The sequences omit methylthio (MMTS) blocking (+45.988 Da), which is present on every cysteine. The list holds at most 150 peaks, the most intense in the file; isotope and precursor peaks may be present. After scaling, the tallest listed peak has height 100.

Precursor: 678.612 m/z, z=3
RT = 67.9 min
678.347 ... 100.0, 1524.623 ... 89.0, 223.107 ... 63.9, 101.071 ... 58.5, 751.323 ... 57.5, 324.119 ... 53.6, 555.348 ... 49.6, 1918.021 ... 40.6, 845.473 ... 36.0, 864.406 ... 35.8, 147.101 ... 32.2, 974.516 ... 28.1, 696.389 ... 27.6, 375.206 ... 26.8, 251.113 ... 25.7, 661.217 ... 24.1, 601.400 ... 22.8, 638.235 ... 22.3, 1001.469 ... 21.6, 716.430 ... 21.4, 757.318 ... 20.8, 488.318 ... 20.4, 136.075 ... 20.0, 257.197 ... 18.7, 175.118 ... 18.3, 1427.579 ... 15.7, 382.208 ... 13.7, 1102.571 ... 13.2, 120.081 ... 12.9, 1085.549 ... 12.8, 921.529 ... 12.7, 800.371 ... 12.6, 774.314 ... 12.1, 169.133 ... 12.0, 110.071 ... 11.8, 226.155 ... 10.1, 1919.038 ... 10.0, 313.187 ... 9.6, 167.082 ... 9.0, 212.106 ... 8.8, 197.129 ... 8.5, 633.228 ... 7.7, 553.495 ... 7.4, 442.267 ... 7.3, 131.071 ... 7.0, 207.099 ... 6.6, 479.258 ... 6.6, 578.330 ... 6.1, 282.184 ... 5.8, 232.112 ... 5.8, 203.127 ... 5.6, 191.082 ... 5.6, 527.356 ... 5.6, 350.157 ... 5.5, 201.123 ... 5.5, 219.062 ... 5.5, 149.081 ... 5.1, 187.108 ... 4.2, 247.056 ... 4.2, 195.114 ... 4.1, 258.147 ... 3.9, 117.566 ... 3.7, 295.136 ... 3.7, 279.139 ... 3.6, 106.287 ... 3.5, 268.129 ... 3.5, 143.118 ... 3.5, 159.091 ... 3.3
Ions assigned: 101.071 (immonium Q), 110.071 (immonium H), 136.075 (immonium Y), 175.118 (y1), 223.107 (a2), 313.187 (LAQ internal), 324.119 (y2), 638.235 (y5), 751.323 (y6), 864.406 (y7), 1001.469 (y8), 1427.579 (y12), 1524.623 (y13)
Candidate peptides:
* SYQMPGGCYHILAQDCR [0.99]
Modified residues: only the fixed ones
Monoisotopic mass: 2032.8086 Da
Bonds covered: 8 of 16
Precursor neutral mass: 2032.814 Da
Specificity: one end was not made by the enzyme

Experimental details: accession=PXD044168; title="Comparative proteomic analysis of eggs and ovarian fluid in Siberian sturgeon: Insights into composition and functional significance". organism=Acipenser baerii. The protease here was trypsin. Run on Orbitrap Exploris 480.